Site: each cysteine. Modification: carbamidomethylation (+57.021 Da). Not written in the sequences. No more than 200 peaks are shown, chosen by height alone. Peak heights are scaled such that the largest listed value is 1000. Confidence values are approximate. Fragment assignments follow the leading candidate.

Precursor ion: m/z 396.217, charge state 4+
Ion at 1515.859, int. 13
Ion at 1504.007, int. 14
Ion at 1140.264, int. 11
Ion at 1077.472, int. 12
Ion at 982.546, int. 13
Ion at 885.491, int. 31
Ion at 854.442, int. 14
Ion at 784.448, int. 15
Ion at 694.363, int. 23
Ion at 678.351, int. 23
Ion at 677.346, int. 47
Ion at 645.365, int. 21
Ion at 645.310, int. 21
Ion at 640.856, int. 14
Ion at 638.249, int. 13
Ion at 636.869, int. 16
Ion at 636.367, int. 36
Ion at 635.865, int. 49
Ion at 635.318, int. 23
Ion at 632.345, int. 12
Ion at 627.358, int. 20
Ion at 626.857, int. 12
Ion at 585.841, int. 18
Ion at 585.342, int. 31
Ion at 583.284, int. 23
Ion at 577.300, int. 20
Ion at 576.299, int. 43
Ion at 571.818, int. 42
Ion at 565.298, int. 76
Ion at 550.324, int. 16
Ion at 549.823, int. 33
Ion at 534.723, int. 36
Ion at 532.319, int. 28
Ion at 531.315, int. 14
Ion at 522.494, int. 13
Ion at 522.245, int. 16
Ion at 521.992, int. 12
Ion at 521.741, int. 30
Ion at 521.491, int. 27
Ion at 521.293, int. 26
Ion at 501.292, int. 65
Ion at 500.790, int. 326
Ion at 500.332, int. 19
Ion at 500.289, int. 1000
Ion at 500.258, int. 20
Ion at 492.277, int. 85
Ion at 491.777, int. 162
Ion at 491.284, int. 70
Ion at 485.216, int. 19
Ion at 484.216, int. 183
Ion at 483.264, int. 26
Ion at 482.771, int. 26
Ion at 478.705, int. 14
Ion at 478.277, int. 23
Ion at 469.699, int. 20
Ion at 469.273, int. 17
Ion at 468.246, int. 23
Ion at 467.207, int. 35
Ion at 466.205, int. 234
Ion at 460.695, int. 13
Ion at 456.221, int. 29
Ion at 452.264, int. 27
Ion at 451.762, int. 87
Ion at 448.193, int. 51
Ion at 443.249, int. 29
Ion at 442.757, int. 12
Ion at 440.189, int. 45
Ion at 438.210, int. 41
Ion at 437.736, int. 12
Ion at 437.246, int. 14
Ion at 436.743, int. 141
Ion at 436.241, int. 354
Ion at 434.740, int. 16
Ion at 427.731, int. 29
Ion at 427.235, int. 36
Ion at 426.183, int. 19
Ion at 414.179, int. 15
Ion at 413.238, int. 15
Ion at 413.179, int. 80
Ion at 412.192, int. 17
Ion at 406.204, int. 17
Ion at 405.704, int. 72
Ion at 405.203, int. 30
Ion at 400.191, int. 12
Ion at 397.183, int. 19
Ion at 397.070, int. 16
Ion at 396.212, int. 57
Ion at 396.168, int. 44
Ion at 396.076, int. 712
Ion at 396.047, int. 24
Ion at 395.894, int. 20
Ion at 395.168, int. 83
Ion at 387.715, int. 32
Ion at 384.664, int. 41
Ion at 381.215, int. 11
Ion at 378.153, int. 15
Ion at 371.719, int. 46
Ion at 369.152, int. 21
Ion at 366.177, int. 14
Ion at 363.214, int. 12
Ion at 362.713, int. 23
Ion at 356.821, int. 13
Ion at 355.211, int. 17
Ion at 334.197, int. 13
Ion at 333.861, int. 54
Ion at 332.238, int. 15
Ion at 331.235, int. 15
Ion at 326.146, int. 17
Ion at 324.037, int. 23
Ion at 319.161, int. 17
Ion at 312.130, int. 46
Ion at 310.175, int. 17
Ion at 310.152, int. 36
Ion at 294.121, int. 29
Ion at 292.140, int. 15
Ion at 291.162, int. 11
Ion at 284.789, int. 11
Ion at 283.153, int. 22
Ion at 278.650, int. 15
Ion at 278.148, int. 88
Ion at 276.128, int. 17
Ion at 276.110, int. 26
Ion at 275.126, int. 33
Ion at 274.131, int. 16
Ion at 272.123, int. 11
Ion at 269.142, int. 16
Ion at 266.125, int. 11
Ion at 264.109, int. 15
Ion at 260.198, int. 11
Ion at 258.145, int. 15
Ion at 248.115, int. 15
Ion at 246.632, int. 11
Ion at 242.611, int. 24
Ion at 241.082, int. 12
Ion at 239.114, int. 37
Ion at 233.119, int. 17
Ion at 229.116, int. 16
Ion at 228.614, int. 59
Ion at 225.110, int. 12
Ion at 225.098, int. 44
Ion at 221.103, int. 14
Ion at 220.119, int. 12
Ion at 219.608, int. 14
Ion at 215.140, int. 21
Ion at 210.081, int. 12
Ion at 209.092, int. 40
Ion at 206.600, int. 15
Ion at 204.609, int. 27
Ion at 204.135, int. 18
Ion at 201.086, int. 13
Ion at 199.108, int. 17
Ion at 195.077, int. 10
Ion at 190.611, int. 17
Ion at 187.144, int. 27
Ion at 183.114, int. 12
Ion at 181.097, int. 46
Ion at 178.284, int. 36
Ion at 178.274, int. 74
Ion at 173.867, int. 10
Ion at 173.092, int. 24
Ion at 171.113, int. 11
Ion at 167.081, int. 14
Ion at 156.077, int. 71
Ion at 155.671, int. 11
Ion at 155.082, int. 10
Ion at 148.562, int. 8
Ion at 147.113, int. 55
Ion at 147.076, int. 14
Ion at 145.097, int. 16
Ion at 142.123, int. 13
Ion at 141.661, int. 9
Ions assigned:
y1 +K 147.113
y5 645.365
y7++ +TR 451.762
y8++ +P 500.289
y8+++ 333.861
y9++ +V 549.823
y10++ +A 585.342
y11++ +T 635.865
b3 +SSH 312.130
b4 +T 413.179
b5 +A 484.216
b5++ 242.611
b6 +V 583.284
b12+++ 436.241
y2-H2O 258.145
y5-H2O 627.358
y6-NH3 784.448
y7-NH3 885.491
y7-H2O++ 442.757
y7-NH3++ 443.249
y8-NH3 982.546
y8-H2O++ 491.284
y8-NH3++ 491.777
y11-H2O++ 626.857
b3-H2O 294.121
b5-H2O 466.205
a2 147.076
a5 456.221
int(TA-CO) 145.097
int(TA-H2O) 155.082
int(AV) 171.113
int(TA) 173.092
int(PT-H2O) 181.097
int(PT) 199.108
int(HT-H2O) 221.103
int(SH) 225.098
int(HT) 239.114
int(HTA-H2O) 292.140
int(HTA) 310.152
int(SHT) 326.146
int(PTR) 355.211
int(SHTA) 397.183
int(NRE) 400.191
y8+++ isotope 334.197
b4 isotope 414.179
y7++ isotope 452.264
b5-H2O isotope 467.207
b5 isotope 485.216
y8-NH3++ isotope 492.277
y8++ isotope 500.790
y8++ 2nd isotope 501.292
y9++ isotope 550.324
y10++ isotope 585.841
y11++ isotope 636.367
y11++ 2nd isotope 636.869
Best candidate: SSHTAVPTRVNREK
Probability correct: 99%
Mods: none
Formula: C65H112N24O22
Intensity explained: 51%
Cleavages seen: 8 of 13
Species: Homo sapiens
Precursor neutral mass: 1580.839 Da
Stretches of unproven order: S1-H3, T8-R9, V10-R12

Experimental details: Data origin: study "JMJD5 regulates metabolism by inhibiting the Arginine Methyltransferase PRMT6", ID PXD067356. Species listed for the study: Homo sapiens and Mus musculus. Sample conditions: genotype: JMJD5 wild type. Digestion: trypsin. Instrument used: Orbitrap Fusion Lumos. Fragmentation used: HCD.